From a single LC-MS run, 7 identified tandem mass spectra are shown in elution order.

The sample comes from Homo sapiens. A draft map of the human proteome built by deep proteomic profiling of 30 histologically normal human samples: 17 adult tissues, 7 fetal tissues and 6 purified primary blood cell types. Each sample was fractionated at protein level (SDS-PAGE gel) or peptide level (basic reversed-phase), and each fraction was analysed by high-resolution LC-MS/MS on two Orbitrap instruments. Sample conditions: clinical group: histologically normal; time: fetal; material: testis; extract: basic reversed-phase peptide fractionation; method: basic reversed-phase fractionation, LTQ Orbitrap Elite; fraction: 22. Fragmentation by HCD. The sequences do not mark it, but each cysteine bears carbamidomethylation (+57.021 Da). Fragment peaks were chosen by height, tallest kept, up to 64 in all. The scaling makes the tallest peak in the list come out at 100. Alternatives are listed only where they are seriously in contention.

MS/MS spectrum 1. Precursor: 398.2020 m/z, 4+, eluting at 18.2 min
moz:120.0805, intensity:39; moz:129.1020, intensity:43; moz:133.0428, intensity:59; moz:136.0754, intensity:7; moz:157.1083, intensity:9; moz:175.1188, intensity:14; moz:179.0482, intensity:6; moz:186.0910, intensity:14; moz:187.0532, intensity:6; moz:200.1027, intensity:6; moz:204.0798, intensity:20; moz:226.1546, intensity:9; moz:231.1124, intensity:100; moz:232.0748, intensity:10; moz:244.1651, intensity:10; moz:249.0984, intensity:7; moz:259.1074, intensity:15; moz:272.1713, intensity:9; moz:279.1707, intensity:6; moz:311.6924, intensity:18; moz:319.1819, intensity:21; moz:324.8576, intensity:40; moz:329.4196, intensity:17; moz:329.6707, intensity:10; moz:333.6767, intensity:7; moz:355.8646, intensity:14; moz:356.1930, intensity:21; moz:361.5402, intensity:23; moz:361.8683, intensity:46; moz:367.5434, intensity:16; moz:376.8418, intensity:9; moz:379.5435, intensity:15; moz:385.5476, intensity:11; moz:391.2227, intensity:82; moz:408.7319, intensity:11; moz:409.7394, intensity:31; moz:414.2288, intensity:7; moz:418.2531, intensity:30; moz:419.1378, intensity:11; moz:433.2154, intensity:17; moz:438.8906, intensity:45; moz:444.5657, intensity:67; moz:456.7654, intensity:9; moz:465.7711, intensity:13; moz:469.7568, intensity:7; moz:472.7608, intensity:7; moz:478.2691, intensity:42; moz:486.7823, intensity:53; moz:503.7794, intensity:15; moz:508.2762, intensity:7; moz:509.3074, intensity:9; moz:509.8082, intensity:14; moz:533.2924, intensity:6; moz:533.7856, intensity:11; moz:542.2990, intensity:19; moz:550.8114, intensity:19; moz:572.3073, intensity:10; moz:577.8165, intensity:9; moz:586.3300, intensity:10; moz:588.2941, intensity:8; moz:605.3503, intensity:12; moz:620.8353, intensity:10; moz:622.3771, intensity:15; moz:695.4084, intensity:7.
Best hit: (-17.03)-QFCAQHGRPPRPR (almost certain)
What each peak is: {"imm(F)": 120.0805, "imm(C(cam))": 133.0428, "y_1-H2O+": 157.1083, "y_1+": 175.1188, "int. AQ": 200.1027, "int. CA-CO": 204.0798, "a_2+": 231.1124, "int. CA": 232.0748, "b_2+": 259.1074, "y_2+": 272.1713, "y_7+++": 279.1707, "y_5++": 311.6924, "y_8+++": 324.8576, "y_11++++": 333.6767, "y_9+++": 367.5434, "y_10+++": 391.2227, "y_7-NH3++": 409.7394, "y_7++": 418.2531, "b_3+": 419.1378, "y_11+++": 444.5657, "y_8-NH3++": 478.2691, "y_8++": 486.7823, "y_9-NH3++": 542.2990, "y_9++": 550.8114, "y_10-NH3++": 577.8165, "y_10++": 586.3300, "y_5-NH3+": 605.3503, "y_5+": 622.3771}

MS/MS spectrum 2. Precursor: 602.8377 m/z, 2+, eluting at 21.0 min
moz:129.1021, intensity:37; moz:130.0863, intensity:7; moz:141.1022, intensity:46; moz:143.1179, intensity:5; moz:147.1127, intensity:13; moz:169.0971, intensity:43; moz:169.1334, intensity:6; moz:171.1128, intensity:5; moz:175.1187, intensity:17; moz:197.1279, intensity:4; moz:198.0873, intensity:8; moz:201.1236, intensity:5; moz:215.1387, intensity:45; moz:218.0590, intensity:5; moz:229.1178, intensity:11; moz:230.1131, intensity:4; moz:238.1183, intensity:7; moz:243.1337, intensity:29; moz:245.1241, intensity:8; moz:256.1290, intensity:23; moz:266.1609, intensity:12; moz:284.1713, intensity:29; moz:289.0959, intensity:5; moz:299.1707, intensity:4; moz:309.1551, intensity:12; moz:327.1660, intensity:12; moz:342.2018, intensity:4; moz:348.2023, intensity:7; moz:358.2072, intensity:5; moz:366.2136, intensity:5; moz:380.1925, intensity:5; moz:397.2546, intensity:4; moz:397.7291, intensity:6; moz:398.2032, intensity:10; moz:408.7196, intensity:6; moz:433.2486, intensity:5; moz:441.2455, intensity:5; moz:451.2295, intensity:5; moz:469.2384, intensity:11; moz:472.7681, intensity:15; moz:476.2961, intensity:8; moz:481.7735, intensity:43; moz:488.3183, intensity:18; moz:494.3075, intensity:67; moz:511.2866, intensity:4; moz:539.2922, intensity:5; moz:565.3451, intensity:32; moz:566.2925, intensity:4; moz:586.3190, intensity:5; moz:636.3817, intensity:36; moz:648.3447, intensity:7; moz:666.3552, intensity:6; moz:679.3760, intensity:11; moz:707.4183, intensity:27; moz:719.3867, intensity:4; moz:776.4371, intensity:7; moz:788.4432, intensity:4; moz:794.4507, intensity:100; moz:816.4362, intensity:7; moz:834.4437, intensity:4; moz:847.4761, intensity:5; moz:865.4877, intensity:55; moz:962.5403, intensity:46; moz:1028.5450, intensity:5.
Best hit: LEPASAAAPLHK (almost certain)
What each peak is: {"y_1-H2O+": 129.1021, "y_1-NH3+": 130.0863, "int. PA-CO": 141.1022, "y_1+": 147.1127, "int. PA": 169.0971, "a_2+": 215.1387, "int. ASA": 230.1131, "int. PAS-H2O": 238.1183, "b_2+": 243.1337, "int. PAS": 256.1290, "y_2-H2O+": 266.1609, "y_2+": 284.1713, "int. PASA": 327.1660, "int. PLH": 348.2023, "y_3+": 397.2546, "y_8++": 397.7291, "int. PASAA": 398.2032, "y_9++": 433.2486, "int. PASAAA": 469.2384, "y_10-H2O++": 472.7681, "y_4-H2O+": 476.2961, "y_10++": 481.7735, "y_4+": 494.3075, "y_5+": 565.3451, "y_6+": 636.3817, "y_7+": 707.4183, "y_8-H2O+": 776.4371, "y_8+": 794.4507, "y_9-H2O+": 847.4761, "y_9+": 865.4877, "y_10+": 962.5403}

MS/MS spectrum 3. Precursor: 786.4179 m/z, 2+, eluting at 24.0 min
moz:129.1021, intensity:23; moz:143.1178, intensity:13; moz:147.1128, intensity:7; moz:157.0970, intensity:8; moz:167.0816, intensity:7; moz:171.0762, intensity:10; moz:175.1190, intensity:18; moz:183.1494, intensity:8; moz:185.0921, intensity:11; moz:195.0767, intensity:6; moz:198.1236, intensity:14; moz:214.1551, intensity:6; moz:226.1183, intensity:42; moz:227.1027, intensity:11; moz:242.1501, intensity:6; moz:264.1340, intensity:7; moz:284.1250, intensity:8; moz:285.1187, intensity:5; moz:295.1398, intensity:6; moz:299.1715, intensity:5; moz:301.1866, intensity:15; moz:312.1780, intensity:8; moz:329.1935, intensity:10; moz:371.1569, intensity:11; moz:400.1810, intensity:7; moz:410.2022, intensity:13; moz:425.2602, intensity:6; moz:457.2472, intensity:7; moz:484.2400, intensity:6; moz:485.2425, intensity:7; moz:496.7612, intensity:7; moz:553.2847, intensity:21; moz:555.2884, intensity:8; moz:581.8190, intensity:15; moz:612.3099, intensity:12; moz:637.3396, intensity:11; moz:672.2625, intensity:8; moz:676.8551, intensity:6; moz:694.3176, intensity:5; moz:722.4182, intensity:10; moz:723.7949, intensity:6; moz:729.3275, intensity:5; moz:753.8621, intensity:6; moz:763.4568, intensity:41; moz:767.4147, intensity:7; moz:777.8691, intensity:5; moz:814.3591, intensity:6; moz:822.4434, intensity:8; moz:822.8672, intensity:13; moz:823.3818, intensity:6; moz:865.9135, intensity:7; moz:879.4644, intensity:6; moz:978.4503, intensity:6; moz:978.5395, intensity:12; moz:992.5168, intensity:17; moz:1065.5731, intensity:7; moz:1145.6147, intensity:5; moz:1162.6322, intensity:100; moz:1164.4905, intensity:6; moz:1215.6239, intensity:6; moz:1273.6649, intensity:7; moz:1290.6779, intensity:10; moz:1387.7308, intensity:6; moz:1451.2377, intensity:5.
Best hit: PSPQPSSQPLQIHR (almost certain)
What each peak is: {"a_2+": 157.0970, "b_2-H2O+": 167.0816, "y_1+": 175.1190, "b_2+": 185.0921, "int. PQ-CO": 198.1236, "int. LQ-CO": 214.1551, "int. PQ": 226.1183, "int. LQ": 242.1501, "b_3-H2O+": 264.1340, "y_2+": 312.1780, "int. QPSS": 400.1810, "b_4+": 410.2022, "y_3+": 425.2602, "y_10++": 581.8190, "y_11-NH3++": 637.3396, "y_6+": 763.4568, "y_8+": 978.5395, "y_9+": 1065.5731, "y_10-NH3+": 1145.6147, "y_10+": 1162.6322, "y_11-NH3+": 1273.6649, "y_11+": 1290.6779, "y_12+": 1387.7308}

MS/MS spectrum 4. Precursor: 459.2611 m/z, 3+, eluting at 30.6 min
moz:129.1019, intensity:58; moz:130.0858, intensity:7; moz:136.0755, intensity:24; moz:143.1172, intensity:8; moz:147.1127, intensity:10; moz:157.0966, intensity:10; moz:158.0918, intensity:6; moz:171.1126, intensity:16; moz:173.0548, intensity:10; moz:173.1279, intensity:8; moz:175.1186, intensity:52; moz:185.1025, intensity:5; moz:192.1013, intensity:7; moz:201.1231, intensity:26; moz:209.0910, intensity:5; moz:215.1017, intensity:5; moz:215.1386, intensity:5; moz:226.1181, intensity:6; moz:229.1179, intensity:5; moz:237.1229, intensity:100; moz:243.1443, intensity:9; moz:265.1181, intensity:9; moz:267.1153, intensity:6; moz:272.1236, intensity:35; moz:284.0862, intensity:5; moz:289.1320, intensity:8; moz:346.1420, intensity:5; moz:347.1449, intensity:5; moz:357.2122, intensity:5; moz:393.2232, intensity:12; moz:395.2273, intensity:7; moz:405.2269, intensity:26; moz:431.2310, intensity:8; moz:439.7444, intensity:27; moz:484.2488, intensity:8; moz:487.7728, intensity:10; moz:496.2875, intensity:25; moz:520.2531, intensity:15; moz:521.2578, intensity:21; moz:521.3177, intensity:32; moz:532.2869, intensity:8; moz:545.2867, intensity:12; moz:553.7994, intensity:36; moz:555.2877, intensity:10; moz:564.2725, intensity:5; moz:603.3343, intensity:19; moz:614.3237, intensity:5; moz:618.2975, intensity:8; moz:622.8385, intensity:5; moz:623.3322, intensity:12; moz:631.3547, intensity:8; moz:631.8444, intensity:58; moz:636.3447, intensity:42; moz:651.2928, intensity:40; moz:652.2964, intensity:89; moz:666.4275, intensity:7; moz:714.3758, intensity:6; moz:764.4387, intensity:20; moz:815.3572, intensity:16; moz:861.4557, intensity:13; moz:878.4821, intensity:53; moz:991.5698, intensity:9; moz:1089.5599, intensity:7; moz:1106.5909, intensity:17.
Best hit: IGVDINKDKFAR (almost certain)
What each peak is: {"int. GV-CO": 129.1019, "a_2+": 143.1172, "int. GV": 157.0966, "y_1-NH3+": 158.0918, "b_2+": 171.1126, "y_1+": 175.1186, "int. DI-CO": 201.1231, "int. VD": 215.1017, "int. DI": 229.1179, "int. NK": 243.1443, "int. GVD": 272.1236, "y_3+": 393.2232, "y_7-NH3++": 431.2310, "y_7++": 439.7444, "y_8-NH3++": 487.7728, "y_8++": 496.2875, "y_4+": 521.3177, "y_9-NH3++": 545.2867, "y_9++": 553.7994, "y_10++": 603.3343, "y_11-H2O++": 622.8385, "y_11-NH3++": 623.3322, "y_11++": 631.8444, "y_5+": 636.3447, "y_6+": 764.4387, "y_7-NH3+": 861.4557, "y_7+": 878.4821, "y_8+": 991.5698, "y_9-NH3+": 1089.5599, "y_9+": 1106.5909}

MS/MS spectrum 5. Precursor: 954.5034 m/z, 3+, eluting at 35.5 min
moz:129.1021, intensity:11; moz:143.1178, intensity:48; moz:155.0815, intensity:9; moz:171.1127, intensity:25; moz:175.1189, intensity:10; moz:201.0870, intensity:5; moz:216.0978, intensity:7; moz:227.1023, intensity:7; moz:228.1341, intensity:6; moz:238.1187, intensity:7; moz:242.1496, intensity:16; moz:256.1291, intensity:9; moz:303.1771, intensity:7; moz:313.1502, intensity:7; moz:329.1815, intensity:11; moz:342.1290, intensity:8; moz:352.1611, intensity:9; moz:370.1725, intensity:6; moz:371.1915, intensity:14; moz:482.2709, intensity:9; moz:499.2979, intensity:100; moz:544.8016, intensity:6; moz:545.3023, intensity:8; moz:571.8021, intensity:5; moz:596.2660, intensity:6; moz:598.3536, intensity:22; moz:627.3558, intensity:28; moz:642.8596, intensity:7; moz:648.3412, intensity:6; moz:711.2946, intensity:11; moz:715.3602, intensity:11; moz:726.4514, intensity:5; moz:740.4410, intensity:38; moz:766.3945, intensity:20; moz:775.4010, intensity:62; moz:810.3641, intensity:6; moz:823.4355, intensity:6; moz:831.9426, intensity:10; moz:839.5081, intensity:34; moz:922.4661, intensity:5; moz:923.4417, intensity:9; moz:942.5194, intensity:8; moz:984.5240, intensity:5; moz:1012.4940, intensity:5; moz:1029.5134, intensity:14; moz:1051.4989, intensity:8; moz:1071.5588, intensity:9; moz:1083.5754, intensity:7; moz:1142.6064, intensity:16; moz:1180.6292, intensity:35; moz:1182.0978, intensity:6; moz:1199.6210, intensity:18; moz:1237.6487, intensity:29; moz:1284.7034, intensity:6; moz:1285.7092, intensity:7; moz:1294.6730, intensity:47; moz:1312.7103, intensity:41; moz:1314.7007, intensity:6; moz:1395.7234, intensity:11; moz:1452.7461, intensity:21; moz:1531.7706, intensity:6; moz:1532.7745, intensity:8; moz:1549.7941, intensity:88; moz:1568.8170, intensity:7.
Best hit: AVAEKVKEESQLPGTGGPEDVLQPVQR (almost certain)
What each peak is: {"a_2+": 143.1178, "int. PG": 155.0815, "b_2+": 171.1127, "y_1+": 175.1189, "int. AE": 201.0870, "int. SQ": 216.0978, "int. PE": 227.1023, "int. VQ": 228.1341, "int. PGT-H2O": 238.1187, "b_3+": 242.1496, "int. PGT": 256.1291, "y_2+": 303.1771, "int. PGTG": 313.1502, "int. AEK": 329.1815, "int. PED": 342.1290, "int. PGTGG": 370.1725, "b_4+": 371.1915, "y_4-NH3+": 482.2709, "y_4+": 499.2979, "b_6+": 598.3536, "y_5+": 627.3558, "b_12-NH3++": 648.3412, "b_7+": 726.4514, "y_6+": 740.4410, "y_15-H2O++": 766.3945, "y_15++": 775.4010, "y_16-NH3++": 823.4355, "y_16++": 831.9426, "y_7+": 839.5081, "b_10+": 1071.5588, "y_9+": 1083.5754, "y_10+": 1180.6292, "b_23++": 1182.0978, "b_11+": 1199.6210, "y_11+": 1237.6487, "y_12+": 1294.6730, "b_12+": 1312.7103, "y_13+": 1395.7234, "y_14+": 1452.7461, "y_15-H2O+": 1531.7706, "y_15-NH3+": 1532.7745, "y_15+": 1549.7941}

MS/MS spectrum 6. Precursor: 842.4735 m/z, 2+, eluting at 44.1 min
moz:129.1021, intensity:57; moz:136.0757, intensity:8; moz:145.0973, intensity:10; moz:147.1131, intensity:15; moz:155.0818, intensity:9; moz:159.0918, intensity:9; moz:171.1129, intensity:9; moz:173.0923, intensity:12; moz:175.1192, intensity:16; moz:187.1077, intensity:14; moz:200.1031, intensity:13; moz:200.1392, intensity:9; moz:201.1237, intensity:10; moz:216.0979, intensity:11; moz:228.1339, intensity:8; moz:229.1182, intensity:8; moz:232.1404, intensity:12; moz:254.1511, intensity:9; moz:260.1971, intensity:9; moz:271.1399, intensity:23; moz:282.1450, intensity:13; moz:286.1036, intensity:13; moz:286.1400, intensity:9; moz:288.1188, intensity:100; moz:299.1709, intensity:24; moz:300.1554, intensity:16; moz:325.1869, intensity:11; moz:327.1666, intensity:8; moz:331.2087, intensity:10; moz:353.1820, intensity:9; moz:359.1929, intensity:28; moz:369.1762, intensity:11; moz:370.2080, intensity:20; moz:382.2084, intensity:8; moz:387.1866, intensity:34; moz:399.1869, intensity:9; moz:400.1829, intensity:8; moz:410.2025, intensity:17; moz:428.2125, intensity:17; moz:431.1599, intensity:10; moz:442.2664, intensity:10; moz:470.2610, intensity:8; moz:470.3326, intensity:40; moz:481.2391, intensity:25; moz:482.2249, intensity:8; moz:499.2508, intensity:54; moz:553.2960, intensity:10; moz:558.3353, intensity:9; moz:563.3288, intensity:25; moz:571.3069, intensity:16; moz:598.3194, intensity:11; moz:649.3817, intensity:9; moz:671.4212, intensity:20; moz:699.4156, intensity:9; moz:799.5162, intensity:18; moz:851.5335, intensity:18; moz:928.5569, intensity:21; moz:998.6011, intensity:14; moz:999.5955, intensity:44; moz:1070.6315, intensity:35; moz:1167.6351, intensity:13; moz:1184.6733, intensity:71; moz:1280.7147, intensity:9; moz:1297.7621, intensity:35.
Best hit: TADVINAAEKLQVVGR (almost certain)
What each peak is: {"a_2+": 145.0973, "b_2-H2O+": 155.0818, "b_2+": 173.0923, "y_1+": 175.1192, "int. IN-CO": 200.1392, "int. IN": 228.1339, "y_2+": 232.1404, "int. ADV": 286.1400, "b_3+": 288.1188, "int. INA": 299.1709, "y_3+": 331.2087, "a_4+": 359.1929, "b_4-H2O+": 369.1762, "int. INAA": 370.2080, "b_4+": 387.1866, "int. AEKL": 442.2664, "y_5+": 558.3353, "y_12++": 649.3817, "y_6+": 671.4212, "y_7+": 799.5162, "y_8+": 928.5569, "y_9+": 999.5955, "y_10+": 1070.6315, "y_11+": 1184.6733, "y_12+": 1297.7621}

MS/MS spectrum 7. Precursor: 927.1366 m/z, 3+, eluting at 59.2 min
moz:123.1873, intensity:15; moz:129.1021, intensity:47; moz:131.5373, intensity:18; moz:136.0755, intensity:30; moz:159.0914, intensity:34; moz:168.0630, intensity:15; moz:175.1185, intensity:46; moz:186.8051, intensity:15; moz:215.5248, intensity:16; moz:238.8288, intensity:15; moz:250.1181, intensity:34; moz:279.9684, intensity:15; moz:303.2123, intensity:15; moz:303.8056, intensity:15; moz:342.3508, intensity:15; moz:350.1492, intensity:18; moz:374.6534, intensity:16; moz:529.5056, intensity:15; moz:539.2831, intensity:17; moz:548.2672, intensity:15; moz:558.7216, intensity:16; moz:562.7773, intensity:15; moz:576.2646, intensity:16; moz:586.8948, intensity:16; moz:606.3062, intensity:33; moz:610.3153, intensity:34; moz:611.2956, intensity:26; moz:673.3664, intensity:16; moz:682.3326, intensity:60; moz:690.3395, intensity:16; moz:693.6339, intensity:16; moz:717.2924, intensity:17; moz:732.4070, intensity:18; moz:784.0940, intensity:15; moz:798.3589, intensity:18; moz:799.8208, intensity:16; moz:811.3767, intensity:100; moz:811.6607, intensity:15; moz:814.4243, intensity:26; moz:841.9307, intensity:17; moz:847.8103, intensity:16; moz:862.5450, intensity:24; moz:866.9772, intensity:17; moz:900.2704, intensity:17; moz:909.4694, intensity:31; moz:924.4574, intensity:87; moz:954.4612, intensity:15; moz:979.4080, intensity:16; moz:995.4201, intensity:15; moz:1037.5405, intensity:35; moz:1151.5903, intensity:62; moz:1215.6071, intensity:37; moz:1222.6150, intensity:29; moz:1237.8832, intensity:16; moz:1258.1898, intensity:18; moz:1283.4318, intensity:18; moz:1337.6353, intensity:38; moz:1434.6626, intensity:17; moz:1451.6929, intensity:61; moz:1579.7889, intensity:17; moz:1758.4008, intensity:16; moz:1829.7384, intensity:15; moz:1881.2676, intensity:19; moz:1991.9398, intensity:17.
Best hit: WYQKPGVGLDAINDANLLEACIYR (almost certain)
What each peak is: {"imm(Y)": 136.0755, "imm(W)": 159.0914, "y_1+": 175.1185, "b_2+": 350.1492, "int. PGVGLD": 539.2831, "b_4+": 606.3062, "y_4+": 611.2956, "y_5+": 682.3326, "y_6+": 811.3767, "y_7+": 924.4574, "y_8+": 1037.5405, "y_9+": 1151.5903, "b_11+": 1215.6071, "y_10+": 1222.6150, "y_11+": 1337.6353, "y_12-NH3+": 1434.6626, "y_12+": 1451.6929}